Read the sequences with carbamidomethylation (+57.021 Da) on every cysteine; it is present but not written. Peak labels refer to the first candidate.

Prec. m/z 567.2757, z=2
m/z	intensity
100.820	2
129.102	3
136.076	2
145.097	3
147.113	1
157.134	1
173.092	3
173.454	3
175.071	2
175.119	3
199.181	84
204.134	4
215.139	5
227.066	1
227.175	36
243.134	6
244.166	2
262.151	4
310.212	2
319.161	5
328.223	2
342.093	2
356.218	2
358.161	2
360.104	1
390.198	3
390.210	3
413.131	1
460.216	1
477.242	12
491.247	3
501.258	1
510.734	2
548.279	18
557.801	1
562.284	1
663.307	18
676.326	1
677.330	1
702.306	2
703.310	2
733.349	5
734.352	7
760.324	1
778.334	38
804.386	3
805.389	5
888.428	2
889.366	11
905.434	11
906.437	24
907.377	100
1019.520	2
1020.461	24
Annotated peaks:
* 175.119 = y(1) +R
* 262.151 = y(2) +S
* 390.210 = y(3) +Q
* 477.242 = y(4) +S
* 548.279 = y(5) +A
* 663.307 = y(6) +D
* 778.334 = y(7) +D
* 907.377 = y(8) +E
* 1020.461 = y(9) +L
* 510.734 = y(9)^2
* 227.175 = b(2) +IL
* 356.218 = b(3) +E
* 460.216 = y(4)-NH3
* 760.324 = y(7)-H2O
* 889.366 = y(8)-H2O
* 199.181 = a(2)
* 328.223 = a(3)
* 215.139 = int LE-CO
* 243.134 = int LE
* 342.093 = int EDD-H2O
* 358.161 = int LED
* 360.104 = int EDD
Top candidate: ILEDDASQSR, probability 0.99
Mods: none; Formula: C45H76N14O20; Monoisotopic mass: 1132.5360 Da; Share of listed intensity explained: 78%; Bond coverage: 9 of 9; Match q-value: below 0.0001; Protein's organism: Sulfurospirillum multivorans; Neutral mass: 1132.537 Da; Order not shown by the fragments: none

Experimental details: Species listed for the study: Sulfurospirillum multivorans and Sulfurospirillum cavolei NBRC 109482. The sample: material: cells; extract: crude extract, short SDS gel cleanup. The digest was prepared with trypsin. Measured on Orbitrap Fusion (HCD).